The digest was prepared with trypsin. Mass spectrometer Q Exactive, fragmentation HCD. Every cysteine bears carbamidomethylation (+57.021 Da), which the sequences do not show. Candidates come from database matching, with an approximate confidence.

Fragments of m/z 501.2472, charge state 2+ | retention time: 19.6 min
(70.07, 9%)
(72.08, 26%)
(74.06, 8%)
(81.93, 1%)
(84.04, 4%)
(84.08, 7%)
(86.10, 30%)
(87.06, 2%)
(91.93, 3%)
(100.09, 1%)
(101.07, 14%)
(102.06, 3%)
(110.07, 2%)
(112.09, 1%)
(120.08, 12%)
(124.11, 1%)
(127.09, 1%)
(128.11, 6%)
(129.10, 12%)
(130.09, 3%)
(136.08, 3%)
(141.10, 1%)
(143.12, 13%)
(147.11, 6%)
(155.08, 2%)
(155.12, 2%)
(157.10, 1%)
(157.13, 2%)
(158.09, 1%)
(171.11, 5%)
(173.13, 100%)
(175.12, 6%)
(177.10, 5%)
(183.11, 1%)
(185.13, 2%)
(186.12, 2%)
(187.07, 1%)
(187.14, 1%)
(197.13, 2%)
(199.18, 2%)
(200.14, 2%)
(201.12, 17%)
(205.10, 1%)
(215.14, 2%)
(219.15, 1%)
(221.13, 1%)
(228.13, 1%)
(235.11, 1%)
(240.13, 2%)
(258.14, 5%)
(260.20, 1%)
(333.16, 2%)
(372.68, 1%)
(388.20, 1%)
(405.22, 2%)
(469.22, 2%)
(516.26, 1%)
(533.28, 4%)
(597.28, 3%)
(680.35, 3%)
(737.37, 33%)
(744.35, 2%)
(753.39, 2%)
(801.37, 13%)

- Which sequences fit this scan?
  TVGFQFM[Oxidation]R
ID confidence: very high

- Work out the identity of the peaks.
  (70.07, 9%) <?>
(72.08, 26%) <Imm-V>
(74.06, 8%) <a1>
(81.93, 1%) <?>
(84.04, 4%) <Imm-Q-NH3>
(84.08, 7%) <?>
(86.10, 30%) <?>
(87.06, 2%) <?>
(91.93, 3%) <?>
(100.09, 1%) <?>
(101.07, 14%) <Imm-Q>
(102.06, 3%) <?>
(110.07, 2%) <?>
(112.09, 1%) <Imm-R-NH3>
(120.08, 12%) <Imm-F>
(124.11, 1%) <?>
(127.09, 1%) <?>
(128.11, 6%) <?>
(129.10, 12%) <internal VG-CO>
(130.09, 3%) <?>
(136.08, 3%) <?>
(141.10, 1%) <?>
(143.12, 13%) <?>
(147.11, 6%) <?>
(155.08, 2%) <?>
(155.12, 2%) <?>
(157.10, 1%) <internal VG>
(157.13, 2%) <?>
(158.09, 1%) <y1-NH3>
(171.11, 5%) <?>
(173.13, 100%) <a2>
(175.12, 6%) <y1>
(177.10, 5%) <internal GF-CO>
(183.11, 1%) <b2-H2O>
(185.13, 2%) <?>
(186.12, 2%) <?>
(187.07, 1%) <?>
(187.14, 1%) <?>
(197.13, 2%) <?>
(199.18, 2%) <?>
(200.14, 2%) <?>
(201.12, 17%) <b2>
(205.10, 1%) <internal GF>
(215.14, 2%) <?>
(219.15, 1%) <?>
(221.13, 1%) <?>
(228.13, 1%) <?>
(235.11, 1%) <?>
(240.13, 2%) <b3-H2O>
(258.14, 5%) <b3>
(260.20, 1%) <?>
(333.16, 2%) <internal GFQ>
(372.68, 1%) <y5^2>
(388.20, 1%) <?>
(405.22, 2%) <y3-CH4SO>
(469.22, 2%) <y3>
(516.26, 1%) <?>
(533.28, 4%) <y4-CH4SO>
(597.28, 3%) <y4>
(680.35, 3%) <y5-CH4SO>
(737.37, 33%) <y6-CH4SO>
(744.35, 2%) <y5>
(753.39, 2%) <?>
(801.37, 13%) <y6>

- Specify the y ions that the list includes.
  y1, y3, y4, y5 and y6.

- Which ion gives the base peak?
  The ion a2 gives the peak at m/z 173.13; it corresponds to the first 2 residues (TV), charge 1+, minus CO.